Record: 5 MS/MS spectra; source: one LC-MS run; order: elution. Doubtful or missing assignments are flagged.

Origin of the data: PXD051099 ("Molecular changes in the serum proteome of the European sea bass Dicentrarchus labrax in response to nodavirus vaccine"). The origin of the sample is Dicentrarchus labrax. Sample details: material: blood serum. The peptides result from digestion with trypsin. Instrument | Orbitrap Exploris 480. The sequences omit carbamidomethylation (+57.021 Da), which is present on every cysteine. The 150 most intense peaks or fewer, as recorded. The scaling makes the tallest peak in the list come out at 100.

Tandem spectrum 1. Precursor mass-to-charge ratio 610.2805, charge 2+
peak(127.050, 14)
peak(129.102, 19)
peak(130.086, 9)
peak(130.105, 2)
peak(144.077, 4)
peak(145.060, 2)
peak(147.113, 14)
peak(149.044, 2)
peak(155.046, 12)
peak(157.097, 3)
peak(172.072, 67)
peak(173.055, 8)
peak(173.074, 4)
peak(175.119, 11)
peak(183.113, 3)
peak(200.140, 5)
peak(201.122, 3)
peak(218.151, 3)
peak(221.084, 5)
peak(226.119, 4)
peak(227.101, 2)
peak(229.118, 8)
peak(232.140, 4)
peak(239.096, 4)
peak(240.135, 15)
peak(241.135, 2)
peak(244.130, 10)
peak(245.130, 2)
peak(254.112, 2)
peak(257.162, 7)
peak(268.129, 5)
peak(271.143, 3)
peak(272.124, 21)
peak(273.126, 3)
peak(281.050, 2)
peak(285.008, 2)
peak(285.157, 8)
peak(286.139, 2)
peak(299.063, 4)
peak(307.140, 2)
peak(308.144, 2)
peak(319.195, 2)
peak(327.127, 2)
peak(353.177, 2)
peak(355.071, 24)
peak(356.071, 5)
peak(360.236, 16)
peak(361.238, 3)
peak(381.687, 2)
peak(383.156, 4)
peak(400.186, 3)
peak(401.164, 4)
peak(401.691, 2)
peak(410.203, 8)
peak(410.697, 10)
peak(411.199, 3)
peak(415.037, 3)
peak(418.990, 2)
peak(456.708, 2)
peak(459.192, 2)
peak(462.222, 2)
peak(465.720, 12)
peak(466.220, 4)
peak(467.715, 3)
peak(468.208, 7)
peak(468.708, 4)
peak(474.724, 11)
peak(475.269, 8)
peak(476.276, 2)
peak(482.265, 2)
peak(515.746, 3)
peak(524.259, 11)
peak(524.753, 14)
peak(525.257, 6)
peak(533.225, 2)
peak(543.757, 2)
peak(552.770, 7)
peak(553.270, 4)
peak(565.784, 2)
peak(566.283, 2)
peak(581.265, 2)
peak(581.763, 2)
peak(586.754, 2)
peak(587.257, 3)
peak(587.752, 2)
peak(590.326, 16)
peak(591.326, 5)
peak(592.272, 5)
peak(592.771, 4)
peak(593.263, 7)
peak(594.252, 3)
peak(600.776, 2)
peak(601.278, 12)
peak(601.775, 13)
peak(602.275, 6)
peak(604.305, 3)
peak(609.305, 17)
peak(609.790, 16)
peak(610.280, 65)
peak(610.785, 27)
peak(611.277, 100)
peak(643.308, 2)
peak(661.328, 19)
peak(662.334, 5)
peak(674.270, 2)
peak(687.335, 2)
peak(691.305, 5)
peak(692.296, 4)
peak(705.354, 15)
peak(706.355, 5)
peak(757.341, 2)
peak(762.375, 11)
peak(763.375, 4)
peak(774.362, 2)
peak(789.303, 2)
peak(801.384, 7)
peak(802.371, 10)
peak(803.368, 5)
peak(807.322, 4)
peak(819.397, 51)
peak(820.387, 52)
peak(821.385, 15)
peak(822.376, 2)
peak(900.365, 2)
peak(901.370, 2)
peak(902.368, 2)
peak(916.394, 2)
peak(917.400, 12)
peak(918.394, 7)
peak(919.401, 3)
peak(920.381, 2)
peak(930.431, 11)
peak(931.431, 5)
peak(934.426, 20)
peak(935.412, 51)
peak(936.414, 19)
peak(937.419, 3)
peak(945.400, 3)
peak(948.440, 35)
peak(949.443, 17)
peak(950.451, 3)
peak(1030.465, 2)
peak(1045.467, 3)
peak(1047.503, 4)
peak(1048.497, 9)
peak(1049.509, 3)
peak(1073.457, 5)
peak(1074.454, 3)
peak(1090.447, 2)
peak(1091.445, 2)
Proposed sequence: GNIDN[+0.9840]DDRTAK (confidence 65%)
Fragment matches:
  147.113 y1
  218.151 y2
  319.195 y3
  590.326 y5
  705.354 y6
  353.177 y6++
  820.387 y7
  410.697 y7++
  935.412 y8
  468.208 y8++
  1048.497 y9
  524.753 y9++
  581.763 y10++
  172.072 b2
  285.157 b3
  400.186 b4
  1073.457 b10
  129.102 y1-H2O
  130.086 y1-NH3
  200.140 y2-H2O
  201.122 y2-NH3
  687.335 y6-H2O
  802.371 y7-H2O
  401.691 y7-H2O++
  917.400 y8-H2O
  1030.465 y9-H2O
  515.746 y9-H2O++
  155.046 b2-NH3
  268.129 b3-NH3
  383.156 b4-NH3
  144.077 a2
  257.162 a3
  601.278 precursor-H2O++
  601.775 precursor-NH3++
  610.280 precursor++
  229.118 ID internal
  130.105 y1-H2O isotope
  173.074 b2 isotope
  411.199 y7++ isotope
  468.708 y8++ isotope
  525.257 y9++ isotope
  591.326 y5 isotope
  602.275 precursor-NH3++ isotope
  610.785 precursor++ isotope
  706.355 y6 isotope
  803.368 y7-H2O isotope
  821.385 y7 isotope
  936.414 y8 isotope
  937.419 y8 2nd isotope
  1049.509 y9 isotope
  1074.454 b10 isotope

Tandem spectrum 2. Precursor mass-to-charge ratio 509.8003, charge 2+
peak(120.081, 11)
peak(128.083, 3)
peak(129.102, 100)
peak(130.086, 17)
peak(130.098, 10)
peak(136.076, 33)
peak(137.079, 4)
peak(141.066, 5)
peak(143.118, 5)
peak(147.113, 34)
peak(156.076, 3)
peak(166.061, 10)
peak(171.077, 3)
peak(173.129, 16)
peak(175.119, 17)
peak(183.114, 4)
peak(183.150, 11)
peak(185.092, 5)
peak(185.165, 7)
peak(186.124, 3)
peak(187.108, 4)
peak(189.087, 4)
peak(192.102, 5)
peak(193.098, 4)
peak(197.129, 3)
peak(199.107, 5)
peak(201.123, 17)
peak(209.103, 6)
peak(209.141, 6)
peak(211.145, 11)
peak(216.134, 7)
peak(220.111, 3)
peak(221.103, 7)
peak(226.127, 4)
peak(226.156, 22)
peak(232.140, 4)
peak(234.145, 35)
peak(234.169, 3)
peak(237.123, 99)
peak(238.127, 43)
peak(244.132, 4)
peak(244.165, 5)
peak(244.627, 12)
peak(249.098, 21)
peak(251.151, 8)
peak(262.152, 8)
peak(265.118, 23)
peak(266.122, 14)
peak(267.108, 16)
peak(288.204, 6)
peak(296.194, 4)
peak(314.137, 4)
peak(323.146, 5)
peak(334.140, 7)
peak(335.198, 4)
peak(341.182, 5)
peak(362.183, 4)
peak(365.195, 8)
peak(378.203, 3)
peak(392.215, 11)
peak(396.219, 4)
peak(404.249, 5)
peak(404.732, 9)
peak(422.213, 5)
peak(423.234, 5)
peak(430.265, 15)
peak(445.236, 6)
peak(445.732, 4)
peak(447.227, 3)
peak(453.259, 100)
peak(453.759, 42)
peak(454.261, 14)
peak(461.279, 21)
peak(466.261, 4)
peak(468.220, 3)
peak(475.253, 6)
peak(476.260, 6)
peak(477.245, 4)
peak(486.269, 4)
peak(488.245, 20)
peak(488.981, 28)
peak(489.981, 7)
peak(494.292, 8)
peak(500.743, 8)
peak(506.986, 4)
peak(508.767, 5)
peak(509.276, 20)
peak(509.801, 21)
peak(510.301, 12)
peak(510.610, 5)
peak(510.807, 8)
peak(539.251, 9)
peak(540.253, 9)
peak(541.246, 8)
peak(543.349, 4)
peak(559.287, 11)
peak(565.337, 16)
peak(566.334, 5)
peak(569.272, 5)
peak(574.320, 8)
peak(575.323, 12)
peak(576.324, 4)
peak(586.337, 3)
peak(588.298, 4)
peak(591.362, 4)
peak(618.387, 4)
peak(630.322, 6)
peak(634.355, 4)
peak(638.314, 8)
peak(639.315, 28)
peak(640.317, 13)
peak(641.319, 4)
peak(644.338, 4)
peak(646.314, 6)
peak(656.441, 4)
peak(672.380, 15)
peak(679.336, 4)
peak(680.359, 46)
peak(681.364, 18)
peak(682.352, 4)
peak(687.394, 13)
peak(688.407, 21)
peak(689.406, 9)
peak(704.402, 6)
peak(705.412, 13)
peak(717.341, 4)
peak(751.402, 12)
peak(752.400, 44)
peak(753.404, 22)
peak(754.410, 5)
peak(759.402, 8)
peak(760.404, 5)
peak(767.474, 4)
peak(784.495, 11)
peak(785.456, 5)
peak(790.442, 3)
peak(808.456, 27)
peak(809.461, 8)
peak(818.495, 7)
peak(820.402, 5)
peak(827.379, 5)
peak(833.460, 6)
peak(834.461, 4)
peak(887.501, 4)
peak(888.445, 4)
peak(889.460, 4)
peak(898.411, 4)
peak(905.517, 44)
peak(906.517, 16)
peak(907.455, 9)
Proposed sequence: IPKN[+0.9840]AFISK (confidence 99%)
Molecular formula: C48H79N11O13
Matched intensity: 38%
Bonds covered: 8 of 8
Protein match: Inter-alpha-trypsin inhibitor heavy chain 3b, tandem duplicate 1 (LOC127372346, A0A8P4KPX1)
Organism: Dicentrarchus labrax
Residues whose order the peaks leave open: none
Fragment matches:
  147.113 y1
  234.145 y2
  494.292 y4
  565.337 y5
  680.359 y6
  808.456 y7
  404.732 y7++
  905.517 y8
  453.259 y8++
  211.145 b2
  672.380 b6
  785.456 b7
  129.102 y1-H2O
  130.086 y1-NH3
  216.134 y2-H2O
  790.442 y7-H2O
  396.219 y7-NH3++
  887.501 y8-H2O
  183.150 a2
  509.801 precursor++
  334.140 N[+0.9840]AF internal
  341.182 PKN[+0.9840] internal
  447.227 N[+0.9840]AFI internal
  559.287 PKN[+0.9840]AF internal
  120.081 immonium F
  453.759 y8++ isotope
  454.261 y8++ 2nd isotope
  510.301 precursor++ isotope
  510.807 precursor++ 2nd isotope
  681.364 y6 isotope
  809.461 y7 isotope
  906.517 y8 isotope

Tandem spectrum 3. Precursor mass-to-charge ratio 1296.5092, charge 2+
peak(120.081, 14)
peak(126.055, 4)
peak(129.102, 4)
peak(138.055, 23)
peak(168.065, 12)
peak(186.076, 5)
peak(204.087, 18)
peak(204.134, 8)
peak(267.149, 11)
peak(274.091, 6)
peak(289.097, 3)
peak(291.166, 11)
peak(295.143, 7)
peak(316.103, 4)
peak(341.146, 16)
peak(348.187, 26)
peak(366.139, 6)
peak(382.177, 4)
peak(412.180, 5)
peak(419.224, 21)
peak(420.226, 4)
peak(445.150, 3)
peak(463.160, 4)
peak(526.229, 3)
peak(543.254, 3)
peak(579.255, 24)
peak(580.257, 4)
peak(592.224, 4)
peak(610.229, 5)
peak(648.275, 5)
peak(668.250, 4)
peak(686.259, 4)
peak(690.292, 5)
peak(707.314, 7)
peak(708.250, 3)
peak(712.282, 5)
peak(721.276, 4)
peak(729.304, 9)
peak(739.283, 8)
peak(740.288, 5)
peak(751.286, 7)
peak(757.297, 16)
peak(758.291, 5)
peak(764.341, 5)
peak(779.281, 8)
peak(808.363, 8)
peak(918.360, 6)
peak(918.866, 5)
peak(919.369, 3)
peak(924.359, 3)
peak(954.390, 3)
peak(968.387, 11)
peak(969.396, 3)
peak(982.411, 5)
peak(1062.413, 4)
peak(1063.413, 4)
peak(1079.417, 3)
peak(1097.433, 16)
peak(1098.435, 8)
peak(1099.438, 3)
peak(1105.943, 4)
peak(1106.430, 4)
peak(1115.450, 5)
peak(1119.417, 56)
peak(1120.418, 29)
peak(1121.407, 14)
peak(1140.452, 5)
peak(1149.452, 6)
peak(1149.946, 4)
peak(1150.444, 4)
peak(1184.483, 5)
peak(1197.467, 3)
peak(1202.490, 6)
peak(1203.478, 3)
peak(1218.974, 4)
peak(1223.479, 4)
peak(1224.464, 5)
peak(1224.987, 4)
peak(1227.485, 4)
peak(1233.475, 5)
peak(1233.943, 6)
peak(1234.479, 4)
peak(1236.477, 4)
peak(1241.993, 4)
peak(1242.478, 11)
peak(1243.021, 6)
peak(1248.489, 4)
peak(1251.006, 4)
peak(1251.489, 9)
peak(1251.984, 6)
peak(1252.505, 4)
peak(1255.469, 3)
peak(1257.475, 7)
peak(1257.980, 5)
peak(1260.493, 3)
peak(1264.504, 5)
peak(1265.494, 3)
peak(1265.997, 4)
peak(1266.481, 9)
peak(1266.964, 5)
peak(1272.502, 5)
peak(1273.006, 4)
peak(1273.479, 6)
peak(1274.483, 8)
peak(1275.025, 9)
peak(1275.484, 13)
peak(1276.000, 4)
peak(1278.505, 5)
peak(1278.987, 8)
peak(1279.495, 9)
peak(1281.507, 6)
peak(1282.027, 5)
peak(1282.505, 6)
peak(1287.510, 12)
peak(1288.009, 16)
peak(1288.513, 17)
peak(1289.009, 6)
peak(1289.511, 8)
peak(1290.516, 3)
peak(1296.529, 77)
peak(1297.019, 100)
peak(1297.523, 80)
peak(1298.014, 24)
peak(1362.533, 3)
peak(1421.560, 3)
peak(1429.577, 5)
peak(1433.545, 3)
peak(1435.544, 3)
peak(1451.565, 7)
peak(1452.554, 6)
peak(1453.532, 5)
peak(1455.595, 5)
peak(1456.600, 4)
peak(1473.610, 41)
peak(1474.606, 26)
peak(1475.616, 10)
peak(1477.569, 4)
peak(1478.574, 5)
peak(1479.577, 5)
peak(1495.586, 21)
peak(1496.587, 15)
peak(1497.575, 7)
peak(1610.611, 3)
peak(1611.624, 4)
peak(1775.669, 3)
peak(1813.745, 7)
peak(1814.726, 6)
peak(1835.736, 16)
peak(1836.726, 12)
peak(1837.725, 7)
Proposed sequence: FFSSGCAPGADPSSSFCTQCAGSGK with a sodium ion in place of a proton (+21.982 Da); the site is not settled (confidence 90%)
Fragment matches:
  204.134 y2
  291.166 y3
  348.187 y4
  419.224 y5
  579.255 y6
  707.314 y7
  808.363 y8
  968.387 y9
  1115.450 y10
  1202.490 y11
  1473.610 y14
  1610.611 y15
  1835.736 y18
  918.360 y18++
  1062.413 y21++
  1105.943 y22++
  1149.452 y23++
  295.143 b2
  382.177 b3
  526.229 b5
  686.259 b6
  757.297 b7
  982.411 b10
  1119.417 b11
  1477.569 b15
  129.102 y1-H2O
  690.292 y7-NH3
  1184.483 y11-H2O
  1272.502 y12-NH3
  1455.595 y14-H2O
  1140.452 y23-H2O++
  668.250 b6-H2O
  739.283 b7-H2O
  267.149 a2
  729.304 a7
  1287.510 precursor-H2O++
  289.097 QC internal
  120.081 immonium F
  420.226 y5 isotope
  580.257 y6 isotope
  740.288 b7-H2O isotope
  918.866 y18++ isotope
  919.369 y18++ 2nd isotope
  969.396 y9 isotope
  1120.418 b11 isotope
  1149.946 y23++ isotope
  1150.444 y23++ 2nd isotope
  1288.009 precursor-H2O++ isotope
  1288.513 precursor-H2O++ 2nd isotope
  1289.009 precursor-H2O++ 3rd isotope
  1456.600 y14-H2O isotope
  1474.606 y14 isotope
  1475.616 y14 2nd isotope
  1478.574 b15 isotope
  1479.577 b15 2nd isotope
  1611.624 y15 isotope
  1836.726 y18 isotope
  1837.725 y18 2nd isotope

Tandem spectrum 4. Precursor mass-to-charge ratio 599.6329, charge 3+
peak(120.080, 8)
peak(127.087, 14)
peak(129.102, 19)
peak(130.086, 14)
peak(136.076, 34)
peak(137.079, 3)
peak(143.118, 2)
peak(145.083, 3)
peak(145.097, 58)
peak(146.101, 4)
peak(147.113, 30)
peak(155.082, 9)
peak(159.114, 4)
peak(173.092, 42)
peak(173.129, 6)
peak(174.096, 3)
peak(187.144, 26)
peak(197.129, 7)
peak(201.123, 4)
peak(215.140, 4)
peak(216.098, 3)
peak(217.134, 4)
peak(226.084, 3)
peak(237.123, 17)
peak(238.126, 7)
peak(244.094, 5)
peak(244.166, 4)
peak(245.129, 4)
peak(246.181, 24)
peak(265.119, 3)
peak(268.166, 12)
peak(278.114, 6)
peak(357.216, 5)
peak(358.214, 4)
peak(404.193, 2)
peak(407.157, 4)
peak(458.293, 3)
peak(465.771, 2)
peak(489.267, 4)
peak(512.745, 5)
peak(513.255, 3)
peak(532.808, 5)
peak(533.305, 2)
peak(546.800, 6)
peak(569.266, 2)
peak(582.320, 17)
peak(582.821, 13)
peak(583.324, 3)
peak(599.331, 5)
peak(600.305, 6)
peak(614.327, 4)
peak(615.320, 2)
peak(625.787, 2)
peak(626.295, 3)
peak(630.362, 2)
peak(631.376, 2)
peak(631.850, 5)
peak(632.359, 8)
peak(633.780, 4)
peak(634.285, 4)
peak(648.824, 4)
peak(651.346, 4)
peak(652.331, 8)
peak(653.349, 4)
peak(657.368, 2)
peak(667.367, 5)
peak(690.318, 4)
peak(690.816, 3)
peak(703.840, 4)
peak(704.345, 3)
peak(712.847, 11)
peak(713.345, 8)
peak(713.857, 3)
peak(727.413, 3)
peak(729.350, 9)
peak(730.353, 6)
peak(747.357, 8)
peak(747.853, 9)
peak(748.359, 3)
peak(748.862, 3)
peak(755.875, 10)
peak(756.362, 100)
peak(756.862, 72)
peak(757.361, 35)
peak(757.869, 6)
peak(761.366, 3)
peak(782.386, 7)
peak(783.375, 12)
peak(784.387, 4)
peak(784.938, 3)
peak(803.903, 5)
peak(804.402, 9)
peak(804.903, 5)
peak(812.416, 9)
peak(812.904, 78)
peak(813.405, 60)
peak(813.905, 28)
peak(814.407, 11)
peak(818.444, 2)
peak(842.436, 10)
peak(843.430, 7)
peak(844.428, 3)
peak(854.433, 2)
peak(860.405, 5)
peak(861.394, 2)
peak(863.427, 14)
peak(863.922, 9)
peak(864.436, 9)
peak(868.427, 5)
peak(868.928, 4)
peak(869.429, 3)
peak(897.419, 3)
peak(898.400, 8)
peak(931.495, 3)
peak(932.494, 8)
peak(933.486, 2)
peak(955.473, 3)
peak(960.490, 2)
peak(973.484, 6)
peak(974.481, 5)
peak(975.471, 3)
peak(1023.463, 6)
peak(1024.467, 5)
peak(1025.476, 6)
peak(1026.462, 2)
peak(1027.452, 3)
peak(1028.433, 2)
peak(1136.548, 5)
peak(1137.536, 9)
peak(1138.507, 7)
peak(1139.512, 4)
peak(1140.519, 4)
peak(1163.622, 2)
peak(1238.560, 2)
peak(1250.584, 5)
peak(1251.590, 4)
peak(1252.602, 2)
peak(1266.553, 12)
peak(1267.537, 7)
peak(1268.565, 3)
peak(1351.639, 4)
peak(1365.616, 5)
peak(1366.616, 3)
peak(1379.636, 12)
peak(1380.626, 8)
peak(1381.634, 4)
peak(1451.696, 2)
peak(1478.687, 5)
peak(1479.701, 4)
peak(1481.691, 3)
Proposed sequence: ATLSQRLEDMYN[+0.9840]QVK (confidence 60%) / ATLSQRLEDMYNQ[+0.9840]VK (confidence 30%)
Protein match: Apolipoprotein A-I (LOC127362115, A0A8P4GDQ8)
Organism: Dicentrarchus labrax
Fragment matches (first sequence):
  147.113 y1
  246.181 y2
  489.267 y4
  652.331 y5
  783.375 y6
  898.400 y7
  712.847 y11++
  756.362 y12++
  812.904 y13++
  863.427 y14++
  173.092 b2
  657.368 b6
  129.102 y1-H2O
  130.086 y1-NH3
  357.216 y3-NH3
  703.840 y11-H2O++
  747.357 y12-H2O++
  747.853 y12-NH3++
  803.903 y13-H2O++
  155.082 b2-H2O
  268.166 b3-H2O
  145.097 a2
  173.129 LS-CO internal
  187.144 TL-CO internal
  197.129 TL-H2O internal
  201.123 LS internal
  215.140 TL internal
  216.098 SQ internal
  244.094 N[+0.9840]Q internal
  407.157 YN[+0.9840]Q internal
  136.076 immonium Y
  137.079 immonium Y isotope
  146.101 a2 isotope
  174.096 b2 isotope
  704.345 y11-H2O++ isotope
  713.345 y11++ isotope
  748.359 y12-NH3++ isotope
  748.862 y12-NH3++ 2nd isotope
  756.862 y12++ isotope
  757.361 y12++ 2nd isotope
  757.869 y12++ 3rd isotope
  804.402 y13-H2O++ isotope
  804.903 y13-H2O++ 2nd isotope
  813.405 y13++ isotope
  813.905 y13++ 2nd isotope
  814.407 y13++ 3rd isotope
  863.922 y14++ isotope

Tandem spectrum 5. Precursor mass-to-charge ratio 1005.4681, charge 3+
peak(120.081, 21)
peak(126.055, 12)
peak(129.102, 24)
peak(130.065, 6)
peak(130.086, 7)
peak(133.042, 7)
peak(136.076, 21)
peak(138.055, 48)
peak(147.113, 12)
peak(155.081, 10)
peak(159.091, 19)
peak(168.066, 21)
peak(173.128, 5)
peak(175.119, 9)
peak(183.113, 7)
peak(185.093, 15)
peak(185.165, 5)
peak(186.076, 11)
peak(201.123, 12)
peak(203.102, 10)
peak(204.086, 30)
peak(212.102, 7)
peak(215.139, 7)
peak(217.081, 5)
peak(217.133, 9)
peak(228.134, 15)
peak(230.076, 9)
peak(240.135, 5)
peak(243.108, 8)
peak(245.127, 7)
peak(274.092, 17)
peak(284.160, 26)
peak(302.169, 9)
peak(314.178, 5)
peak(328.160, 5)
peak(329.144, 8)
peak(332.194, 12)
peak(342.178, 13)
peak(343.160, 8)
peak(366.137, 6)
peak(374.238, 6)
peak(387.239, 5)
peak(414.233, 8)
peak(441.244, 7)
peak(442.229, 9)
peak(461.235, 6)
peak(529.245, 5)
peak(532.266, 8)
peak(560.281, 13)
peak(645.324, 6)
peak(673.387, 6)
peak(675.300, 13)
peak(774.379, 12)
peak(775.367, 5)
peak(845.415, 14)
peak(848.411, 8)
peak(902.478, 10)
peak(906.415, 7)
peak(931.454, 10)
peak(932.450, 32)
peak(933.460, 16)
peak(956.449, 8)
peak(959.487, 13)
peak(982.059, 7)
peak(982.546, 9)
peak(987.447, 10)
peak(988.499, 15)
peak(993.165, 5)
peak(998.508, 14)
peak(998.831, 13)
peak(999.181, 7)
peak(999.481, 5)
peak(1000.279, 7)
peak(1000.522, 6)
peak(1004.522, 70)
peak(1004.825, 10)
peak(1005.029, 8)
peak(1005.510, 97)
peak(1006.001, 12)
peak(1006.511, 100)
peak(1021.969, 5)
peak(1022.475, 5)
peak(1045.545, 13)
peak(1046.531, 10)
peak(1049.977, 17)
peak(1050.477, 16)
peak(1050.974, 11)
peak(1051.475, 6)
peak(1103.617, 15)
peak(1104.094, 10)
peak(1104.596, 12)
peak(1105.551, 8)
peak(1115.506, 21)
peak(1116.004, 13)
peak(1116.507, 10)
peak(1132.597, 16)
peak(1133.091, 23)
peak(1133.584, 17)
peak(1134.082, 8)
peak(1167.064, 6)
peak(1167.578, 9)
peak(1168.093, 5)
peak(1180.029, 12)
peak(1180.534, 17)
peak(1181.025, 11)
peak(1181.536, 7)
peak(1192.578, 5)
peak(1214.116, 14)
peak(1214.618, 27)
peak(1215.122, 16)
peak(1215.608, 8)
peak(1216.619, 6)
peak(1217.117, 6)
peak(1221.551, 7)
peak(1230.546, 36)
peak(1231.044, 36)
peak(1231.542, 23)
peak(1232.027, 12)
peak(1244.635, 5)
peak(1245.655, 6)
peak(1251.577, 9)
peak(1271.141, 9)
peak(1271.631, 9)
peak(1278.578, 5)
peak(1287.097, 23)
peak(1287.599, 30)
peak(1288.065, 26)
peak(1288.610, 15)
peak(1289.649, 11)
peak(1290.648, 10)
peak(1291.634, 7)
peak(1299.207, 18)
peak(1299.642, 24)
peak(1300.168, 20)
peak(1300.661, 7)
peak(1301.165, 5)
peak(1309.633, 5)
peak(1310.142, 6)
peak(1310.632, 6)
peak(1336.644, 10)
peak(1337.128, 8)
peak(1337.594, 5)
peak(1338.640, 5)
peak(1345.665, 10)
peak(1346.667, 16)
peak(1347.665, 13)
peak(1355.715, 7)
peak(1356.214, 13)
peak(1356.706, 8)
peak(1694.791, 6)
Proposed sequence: LNN[+0.9840]VLTEMGMTDMFGDRADLSGIAEGQK (confidence 75%) / LN[+0.9840]NVLTEMGMTDMFGDRADLSGIAEGQK (confidence 10%)
Protein match: Thyroxine-binding globulin (LOC127375470, A0A8P4KNY5)
Organism: Dicentrarchus labrax
Fragment matches (first sequence):
  147.113 y1
  332.194 y3
  461.235 y4
  532.266 y5
  902.478 y9
  1244.635 y12
  1694.791 y16
  1049.977 y20++
  1115.506 y21++
  1180.029 y22++
  1230.546 y23++
  1287.097 y24++
  1336.644 y25++
  228.134 b2
  343.160 b3
  442.229 b4
  129.102 y1-H2O
  130.086 y1-NH3
  314.178 y6-H2O++
  1221.551 y23-H2O++
  1278.578 y24-NH3++
  956.449 b9-NH3
  414.233 a4
  999.481 precursor-H2O+++
  329.144 NN[+0.9840]V internal
  120.081 immonium F
  1050.477 y20++ isotope
  1050.974 y20++ 2nd isotope
  1051.475 y20++ 3rd isotope
  1116.004 y21++ isotope
  1116.507 y21++ 2nd isotope
  1180.534 y22++ isotope
  1181.025 y22++ 2nd isotope
  1181.536 y22++ 3rd isotope
  1231.044 y23++ isotope
  1231.542 y23++ 2nd isotope
  1287.599 y24++ isotope